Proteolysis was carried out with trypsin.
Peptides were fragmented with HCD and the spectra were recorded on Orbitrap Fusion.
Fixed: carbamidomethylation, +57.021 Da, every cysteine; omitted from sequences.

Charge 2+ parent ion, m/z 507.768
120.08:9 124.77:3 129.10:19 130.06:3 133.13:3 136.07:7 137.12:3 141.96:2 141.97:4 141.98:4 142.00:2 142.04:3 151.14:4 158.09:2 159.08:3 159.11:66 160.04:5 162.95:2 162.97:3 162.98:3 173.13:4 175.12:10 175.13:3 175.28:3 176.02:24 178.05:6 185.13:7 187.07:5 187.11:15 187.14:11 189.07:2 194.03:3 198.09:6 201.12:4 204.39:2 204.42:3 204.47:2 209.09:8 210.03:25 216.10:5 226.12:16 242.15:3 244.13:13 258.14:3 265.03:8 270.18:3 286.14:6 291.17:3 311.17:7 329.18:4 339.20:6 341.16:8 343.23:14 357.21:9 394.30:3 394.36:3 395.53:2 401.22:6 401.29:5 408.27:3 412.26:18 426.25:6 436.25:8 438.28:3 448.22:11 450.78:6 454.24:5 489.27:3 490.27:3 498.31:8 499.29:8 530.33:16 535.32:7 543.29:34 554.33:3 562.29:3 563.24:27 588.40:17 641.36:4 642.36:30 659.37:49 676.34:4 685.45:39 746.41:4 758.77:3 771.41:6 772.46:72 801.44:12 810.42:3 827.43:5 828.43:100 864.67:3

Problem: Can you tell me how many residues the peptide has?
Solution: Peptide length = 10 residues.

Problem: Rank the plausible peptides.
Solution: SVGEVMGIGR[+10.0083], 0.99

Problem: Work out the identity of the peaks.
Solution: 159.11 a2, 185.13 y1, 187.11 b2, 226.12 b3-H2O, 242.15 y2, 244.13 b3, 286.14 VGE internal, 401.22 VMGI internal, 412.26 y4, 543.29 y5, 642.36 y6, 771.41 y7, 810.42 y8-H2O, 828.43 y8

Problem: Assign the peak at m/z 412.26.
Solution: The m/z 412.26 peak is y4, meaning the last 4 residues (GIGR), charge 1+.

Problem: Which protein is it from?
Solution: Multifunctional protein CAD (CAD, P27708), residues 761 to 770.

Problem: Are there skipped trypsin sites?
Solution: Zero.